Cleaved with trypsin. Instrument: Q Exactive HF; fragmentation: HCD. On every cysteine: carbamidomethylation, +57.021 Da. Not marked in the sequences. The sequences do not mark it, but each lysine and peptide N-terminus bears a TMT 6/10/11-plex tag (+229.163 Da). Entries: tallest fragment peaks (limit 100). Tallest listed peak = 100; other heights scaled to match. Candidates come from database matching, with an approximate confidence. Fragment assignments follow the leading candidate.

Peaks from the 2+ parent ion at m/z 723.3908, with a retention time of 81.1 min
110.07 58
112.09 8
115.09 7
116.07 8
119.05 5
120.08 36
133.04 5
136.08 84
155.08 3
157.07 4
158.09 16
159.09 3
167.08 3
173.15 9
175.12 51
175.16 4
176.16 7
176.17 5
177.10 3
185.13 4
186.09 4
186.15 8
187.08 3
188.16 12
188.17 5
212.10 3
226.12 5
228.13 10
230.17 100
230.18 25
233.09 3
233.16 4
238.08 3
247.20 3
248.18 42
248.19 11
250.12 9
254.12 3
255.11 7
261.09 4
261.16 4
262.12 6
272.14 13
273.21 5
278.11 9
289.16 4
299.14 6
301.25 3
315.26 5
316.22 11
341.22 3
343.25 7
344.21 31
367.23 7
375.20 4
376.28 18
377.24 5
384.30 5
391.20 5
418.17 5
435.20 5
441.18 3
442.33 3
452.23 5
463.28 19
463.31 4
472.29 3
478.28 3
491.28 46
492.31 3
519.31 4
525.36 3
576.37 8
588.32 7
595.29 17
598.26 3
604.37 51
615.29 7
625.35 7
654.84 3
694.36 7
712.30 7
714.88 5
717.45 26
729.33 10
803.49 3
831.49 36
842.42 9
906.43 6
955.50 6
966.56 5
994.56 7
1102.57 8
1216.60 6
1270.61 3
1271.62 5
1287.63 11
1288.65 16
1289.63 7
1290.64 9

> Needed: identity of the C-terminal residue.
Arginine [R].

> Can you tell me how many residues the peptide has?
9 amino acid residues.

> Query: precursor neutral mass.
Applying (m/z − 1.00728) × 2 yields 1444.767 Da.

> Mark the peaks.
{"imm R-NH3": 112.09, "imm F": 120.08, "imm Y": 136.08, "y1-NH3": 158.09, "y1": 175.12, "int. IN": 228.13, "whole tag": 230.17, "int. FL-CO": 233.16, "int. NY-CO": 250.12, "int. FL": 261.16, "y2-NH3": 272.14, "int. NY": 278.11, "y2": 289.16, "a1": 316.22, "int. LIN": 341.22, "b1": 344.21, "int. INY": 391.20, "y3-NH3": 435.20, "int. NYY": 441.18, "y3": 452.23, "a2": 463.28, "b2": 491.28, "a3": 576.37, "y4-NH3": 598.26, "b3": 604.37, "y4": 615.29, "y5-NH3": 712.30, "p-NH3++": 714.88, "b4": 717.45, "y5": 729.33, "a5": 803.49, "b5": 831.49, "y6": 842.42, "y7": 955.50, "a6": 966.56, "b6": 994.56, "y8": 1102.57}

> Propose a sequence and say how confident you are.
NFLINYYNR
Probability correct: 99%

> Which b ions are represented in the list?
b1, b2, b3, b4, b5 and b6.

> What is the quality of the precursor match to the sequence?
Calculated m/z 723.3906 implies an error of +0.3 ppm.

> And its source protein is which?
Sorting nexin-5 (SNX5, Q9Y5X3), residues 214 to 222.

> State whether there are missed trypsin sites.
There are none.